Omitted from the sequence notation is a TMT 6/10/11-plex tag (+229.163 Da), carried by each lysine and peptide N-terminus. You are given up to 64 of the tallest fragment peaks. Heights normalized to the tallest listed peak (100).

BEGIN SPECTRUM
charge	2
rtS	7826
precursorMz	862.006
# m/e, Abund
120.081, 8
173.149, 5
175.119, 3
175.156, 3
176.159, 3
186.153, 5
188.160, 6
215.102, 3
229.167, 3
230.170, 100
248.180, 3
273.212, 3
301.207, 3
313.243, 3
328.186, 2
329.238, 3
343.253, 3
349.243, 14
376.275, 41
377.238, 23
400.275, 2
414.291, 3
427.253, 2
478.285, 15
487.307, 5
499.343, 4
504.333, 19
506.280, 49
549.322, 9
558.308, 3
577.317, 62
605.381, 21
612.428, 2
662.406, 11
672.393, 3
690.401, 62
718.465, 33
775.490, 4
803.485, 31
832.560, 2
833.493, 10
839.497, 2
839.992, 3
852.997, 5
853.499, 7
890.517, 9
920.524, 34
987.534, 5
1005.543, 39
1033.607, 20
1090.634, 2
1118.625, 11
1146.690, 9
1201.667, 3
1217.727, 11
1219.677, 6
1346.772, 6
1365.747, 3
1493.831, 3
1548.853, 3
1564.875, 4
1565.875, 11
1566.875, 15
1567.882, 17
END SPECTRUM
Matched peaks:
376.28: y1 +K
504.33: y2 +Q
605.38: y3 +T
718.47: y4 +L
833.49: y5 +D
920.52: y6 +S
1033.61: y7 +I
1146.69: y8 +L
1217.73: y9 +A
1346.77: y10 +E
377.24: b1 +F
506.28: b2 +E
577.32: b3 +A
690.40: b4 +L
803.49: b5 +I
890.52: b6 +S
1005.54: b7 +D
1118.63: b8 +L
1219.68: b9 +T
487.31: y2-NH3
672.39: b4-H2O
987.53: b7-H2O
1201.67: b9-H2O
349.24: a1
478.29: a2
549.32: a3
662.41: a4
775.49: a5
1090.63: a8
853.00: precursor-H2O++
853.50: precursor-NH3++
427.25: internal EALI
120.08: immonium F
230.17: tag ion
Candidate: FEALISDLTQK
Certainty: 0.99
PTMs: only the fixed ones
Share of listed intensity explained: 84%
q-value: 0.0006
Residues whose order the peaks leave open: none

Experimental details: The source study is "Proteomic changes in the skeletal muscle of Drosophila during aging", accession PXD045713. The sample comes from Drosophila melanogaster. Sample details: run type: fraction series; strain: w1118; material: thorax (skeletal muscle), male; mixed conditions: age 1 week and 8 weeks; fraction: 7. The protease used was trypsin. Instrument: Orbitrap Fusion (fragmentation by HCD).